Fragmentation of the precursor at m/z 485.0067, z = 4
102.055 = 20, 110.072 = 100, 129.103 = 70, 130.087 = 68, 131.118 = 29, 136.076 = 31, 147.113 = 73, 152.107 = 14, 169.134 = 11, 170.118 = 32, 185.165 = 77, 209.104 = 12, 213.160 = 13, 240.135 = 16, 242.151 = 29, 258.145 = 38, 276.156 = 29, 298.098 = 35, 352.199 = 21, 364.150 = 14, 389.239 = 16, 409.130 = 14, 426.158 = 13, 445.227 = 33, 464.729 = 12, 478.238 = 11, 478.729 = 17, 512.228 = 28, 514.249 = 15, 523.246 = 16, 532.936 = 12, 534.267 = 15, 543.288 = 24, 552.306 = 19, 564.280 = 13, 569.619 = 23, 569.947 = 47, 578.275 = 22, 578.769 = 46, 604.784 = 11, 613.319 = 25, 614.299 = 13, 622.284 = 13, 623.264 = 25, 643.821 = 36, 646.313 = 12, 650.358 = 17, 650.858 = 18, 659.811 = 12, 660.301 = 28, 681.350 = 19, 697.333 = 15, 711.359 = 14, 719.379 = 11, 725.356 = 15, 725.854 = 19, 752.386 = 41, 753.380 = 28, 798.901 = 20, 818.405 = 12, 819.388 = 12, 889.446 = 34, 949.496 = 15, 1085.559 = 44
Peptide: VLQC[Carbamidomethyl]HK[hydroxyisobutyryl]PVHAEYLEK 90%
Mods: carbamidomethylation on C4 and hydroxyisobutyrylation on K6 | Chemical formula: C87H137N23O25S | Theoretical neutral mass: 1935.9877 Da | Share of listed intensity explained: 63% | Bond coverage: 13 of 14 | Measured neutral mass: 1935.998 Da
Ions assigned:
mz,ion
102.06,imm. E
110.07,imm. H
129.10,y1-18
130.09,y1-17
136.08,imm. Y
147.11,y1
185.17,a2
209.10,internal HA
213.16,b2
242.15,internal LQ
258.15,y2-18
276.16,y2
298.10,internal C[Carbamidomethyl]H
352.20,internal HK[hydroxyisobutyryl]
364.15,internal AEY
389.24,y3
426.16,internal QC[Carbamidomethyl]H
445.23,y7^2
512.23,internal C[Carbamidomethyl]HK[hydroxyisobutyryl]
532.94,y12^3
534.27,internal PVHAE
543.29,y9^2
552.31,y4
613.32,y14^3
650.36,y10^2
650.86,y10^2 M+1
681.35,y5
697.33,internal PVHAEY
752.39,y6
798.90,y12^2
889.45,y7
949.50,b7
1085.56,y9

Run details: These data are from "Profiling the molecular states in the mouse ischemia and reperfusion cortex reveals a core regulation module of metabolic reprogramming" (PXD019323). The sample originates from Mus musculus. Digest: trypsin. The peptide ions were fragmented by HCD; the mass spectrometer was Q Exactive Plus.